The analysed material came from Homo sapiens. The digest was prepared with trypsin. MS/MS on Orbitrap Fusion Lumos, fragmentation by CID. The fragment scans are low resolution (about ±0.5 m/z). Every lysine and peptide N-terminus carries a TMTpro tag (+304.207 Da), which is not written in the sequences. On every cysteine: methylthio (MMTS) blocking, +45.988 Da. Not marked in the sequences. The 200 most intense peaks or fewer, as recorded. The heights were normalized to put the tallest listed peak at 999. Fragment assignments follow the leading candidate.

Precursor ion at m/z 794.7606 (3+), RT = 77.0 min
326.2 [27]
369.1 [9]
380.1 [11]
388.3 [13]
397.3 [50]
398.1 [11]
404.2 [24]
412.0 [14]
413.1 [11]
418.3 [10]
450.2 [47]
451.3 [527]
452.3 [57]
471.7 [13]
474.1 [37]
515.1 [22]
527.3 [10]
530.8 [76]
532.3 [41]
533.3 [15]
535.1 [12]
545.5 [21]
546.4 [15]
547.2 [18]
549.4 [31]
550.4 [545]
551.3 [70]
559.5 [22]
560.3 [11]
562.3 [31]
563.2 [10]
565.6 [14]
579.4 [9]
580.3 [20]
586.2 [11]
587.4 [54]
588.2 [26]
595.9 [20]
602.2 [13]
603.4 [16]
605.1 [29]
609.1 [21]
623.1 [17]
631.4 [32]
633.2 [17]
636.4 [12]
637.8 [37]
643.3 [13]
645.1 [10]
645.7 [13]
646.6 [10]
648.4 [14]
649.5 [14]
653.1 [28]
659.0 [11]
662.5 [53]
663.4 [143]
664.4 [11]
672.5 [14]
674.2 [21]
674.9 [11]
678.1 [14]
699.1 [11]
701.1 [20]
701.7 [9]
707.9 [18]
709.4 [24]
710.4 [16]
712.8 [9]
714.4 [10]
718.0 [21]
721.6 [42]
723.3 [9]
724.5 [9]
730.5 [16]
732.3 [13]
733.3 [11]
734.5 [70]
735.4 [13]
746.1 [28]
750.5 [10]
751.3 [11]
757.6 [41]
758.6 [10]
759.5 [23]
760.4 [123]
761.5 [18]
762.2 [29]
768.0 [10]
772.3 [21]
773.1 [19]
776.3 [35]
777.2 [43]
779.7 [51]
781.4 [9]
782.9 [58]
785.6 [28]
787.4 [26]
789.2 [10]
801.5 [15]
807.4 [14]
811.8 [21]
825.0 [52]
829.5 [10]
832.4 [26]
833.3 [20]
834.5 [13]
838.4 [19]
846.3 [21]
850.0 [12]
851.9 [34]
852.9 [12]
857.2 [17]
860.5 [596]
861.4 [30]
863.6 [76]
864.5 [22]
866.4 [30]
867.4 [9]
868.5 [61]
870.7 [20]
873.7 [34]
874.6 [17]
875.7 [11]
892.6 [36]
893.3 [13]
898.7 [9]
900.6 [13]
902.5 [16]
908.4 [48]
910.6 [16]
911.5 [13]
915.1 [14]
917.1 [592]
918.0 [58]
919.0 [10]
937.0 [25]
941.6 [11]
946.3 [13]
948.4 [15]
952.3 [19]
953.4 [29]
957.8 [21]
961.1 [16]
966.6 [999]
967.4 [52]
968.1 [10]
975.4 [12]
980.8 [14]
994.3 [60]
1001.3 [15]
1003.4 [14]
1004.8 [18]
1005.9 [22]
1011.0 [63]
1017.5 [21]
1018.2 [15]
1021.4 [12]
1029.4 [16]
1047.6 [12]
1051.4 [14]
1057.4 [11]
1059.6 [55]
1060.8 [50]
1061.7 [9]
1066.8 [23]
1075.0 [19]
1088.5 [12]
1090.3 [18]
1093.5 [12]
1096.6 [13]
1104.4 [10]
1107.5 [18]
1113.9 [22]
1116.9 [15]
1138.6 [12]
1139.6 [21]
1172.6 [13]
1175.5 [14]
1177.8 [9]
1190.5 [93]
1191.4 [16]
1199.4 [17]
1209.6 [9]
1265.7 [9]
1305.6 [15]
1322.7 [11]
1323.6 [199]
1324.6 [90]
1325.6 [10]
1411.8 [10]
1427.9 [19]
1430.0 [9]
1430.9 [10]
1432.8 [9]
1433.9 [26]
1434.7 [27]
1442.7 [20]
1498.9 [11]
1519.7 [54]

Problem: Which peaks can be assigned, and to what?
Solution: 451.3 y(1), 550.4 y(2), 663.4 y(3), 734.5 y(4), 863.6 y(5), 1059.6 y(7), 404.2 b(1), 631.4 b(3), 759.5 b(4), 1323.6 b(9), 1519.7 b(11), 760.4 b(11)++, 860.5 b(13)++, 917.1 b(14)++, 966.6 b(15)++, 452.3 y(1) isotope, 551.3 y(2) isotope, 664.4 y(3) isotope, 735.4 y(4) isotope, 864.5 y(5) isotope, 1324.6 b(9) isotope

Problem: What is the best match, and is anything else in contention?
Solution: VQVQDNEGCPVEALVK
Assignment confidence: 0.99

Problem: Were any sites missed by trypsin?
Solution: Zero.

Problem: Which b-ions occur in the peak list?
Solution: b1, b3, b4, b9, b11, b13, b14 and b15.